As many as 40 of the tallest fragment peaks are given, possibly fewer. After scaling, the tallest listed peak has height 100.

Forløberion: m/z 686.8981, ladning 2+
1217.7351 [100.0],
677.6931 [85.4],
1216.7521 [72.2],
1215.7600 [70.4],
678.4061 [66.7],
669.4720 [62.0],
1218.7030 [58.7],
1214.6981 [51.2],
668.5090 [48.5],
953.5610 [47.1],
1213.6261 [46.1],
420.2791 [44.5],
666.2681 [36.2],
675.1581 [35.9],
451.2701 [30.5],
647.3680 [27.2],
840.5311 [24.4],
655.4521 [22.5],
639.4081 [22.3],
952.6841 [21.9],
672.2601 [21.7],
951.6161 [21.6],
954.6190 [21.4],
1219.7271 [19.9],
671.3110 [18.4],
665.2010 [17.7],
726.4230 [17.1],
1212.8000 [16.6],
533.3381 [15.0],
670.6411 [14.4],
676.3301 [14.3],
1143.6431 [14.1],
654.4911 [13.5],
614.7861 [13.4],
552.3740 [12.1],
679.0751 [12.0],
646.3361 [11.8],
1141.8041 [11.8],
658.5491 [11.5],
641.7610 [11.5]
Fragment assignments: 552.3740 y2, 639.4081 y3, 726.4230 y4, 953.5610 y6, 533.3381 b2, 647.3680 b3, 678.4061 prec-17(2+)
Best hit: (tmtpro)-DINSSTK(tmtpro) [secure]
Molecular formula: C46[13C]14H103N11[15N]4O20
Calculated mass: 1371.7855 Da
Precursor mass error: -2.8 ppm

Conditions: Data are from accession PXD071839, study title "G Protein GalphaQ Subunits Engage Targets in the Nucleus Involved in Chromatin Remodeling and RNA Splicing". Organism: Homo sapiens. The sample: strain: HEK293A; material: cells; extract: streptavidin pulldown of biotinylated proteins; multiplexed conditions: Galphaq(Q209L)-TurboID, Galphaq(wild type)-TurboID, TurboID-CaaX control. Proteolysis was carried out with trypsin. Instrument = Orbitrap Fusion; fragmentation = CID.